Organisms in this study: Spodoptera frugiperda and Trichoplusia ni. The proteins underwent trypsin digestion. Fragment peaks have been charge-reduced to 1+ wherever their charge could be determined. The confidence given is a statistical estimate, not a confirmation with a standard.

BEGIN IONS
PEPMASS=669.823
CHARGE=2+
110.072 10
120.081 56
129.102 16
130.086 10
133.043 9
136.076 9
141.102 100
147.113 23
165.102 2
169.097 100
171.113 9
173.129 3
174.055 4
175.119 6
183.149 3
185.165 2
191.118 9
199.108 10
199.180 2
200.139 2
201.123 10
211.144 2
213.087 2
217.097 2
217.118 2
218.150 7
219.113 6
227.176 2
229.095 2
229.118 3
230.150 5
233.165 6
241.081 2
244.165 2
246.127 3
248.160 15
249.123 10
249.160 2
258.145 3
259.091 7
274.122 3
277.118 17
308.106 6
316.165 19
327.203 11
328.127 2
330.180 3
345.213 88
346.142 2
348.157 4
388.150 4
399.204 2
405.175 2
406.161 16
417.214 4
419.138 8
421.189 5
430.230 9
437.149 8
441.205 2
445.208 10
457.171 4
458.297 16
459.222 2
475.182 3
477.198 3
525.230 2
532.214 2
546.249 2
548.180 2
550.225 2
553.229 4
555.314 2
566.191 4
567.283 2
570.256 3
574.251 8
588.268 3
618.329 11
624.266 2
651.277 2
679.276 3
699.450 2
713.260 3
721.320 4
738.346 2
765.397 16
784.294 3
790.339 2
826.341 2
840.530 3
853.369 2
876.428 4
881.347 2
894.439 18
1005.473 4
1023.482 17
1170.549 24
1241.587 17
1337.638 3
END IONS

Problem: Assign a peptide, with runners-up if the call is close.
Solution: PAFEEFC(+57.02)LPTK
Posterior probability: 0.90
Next best: (+42.01)-MASLEFDWIGK (prob. 0.05)

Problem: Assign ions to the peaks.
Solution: 120.081 -> F immonium, 129.102 -> y1-H2O, 130.086 -> y1-NH3, 133.043 -> C(cam) immonium, 141.102 -> a2, 147.113 -> y1, 169.097 -> b2, 171.113 -> internal PT-CO, 183.149 -> internal LP-CO, 191.118 -> internal AF-CO, 199.108 -> internal PT, 211.144 -> internal LP, 219.113 -> internal AF, 230.150 -> y2-H2O, 241.081 -> internal EE-H2O, 246.127 -> internal C(+57.02)L-CO, 248.160 -> y2, 249.123 -> internal FE-CO, 259.091 -> internal EE, 274.122 -> internal C(+57.02)L, 277.118 -> internal FE, 308.106 -> internal FC(+57.02), 316.165 -> b3, 327.203 -> y3-H2O, 345.213 -> y3, 348.157 -> internal AFE, 388.150 -> internal FEE-H2O, 406.161 -> internal FEE, 417.214 -> a4, 419.138 -> internal EFC(+57.02)-H2O, 421.189 -> internal FC(+57.02)L, 437.149 -> internal EFC(+57.02), 445.208 -> b4, 458.297 -> y4, 477.198 -> internal AFEE, 553.229 -> internal FEEF, 566.191 -> internal EEFC(+57.02), 574.251 -> b5, 618.329 -> y5, 721.320 -> b6, 765.397 -> y6, 876.428 -> y7-H2O, 881.347 -> b7, 894.439 -> y7, 1005.473 -> y8-H2O, 1023.482 -> y8, 1170.549 -> y9, 1241.587 -> y10

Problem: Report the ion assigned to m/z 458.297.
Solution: The peak at m/z 458.297 comes from y4, that is, the last 4 residues (LPTK), charge 1+.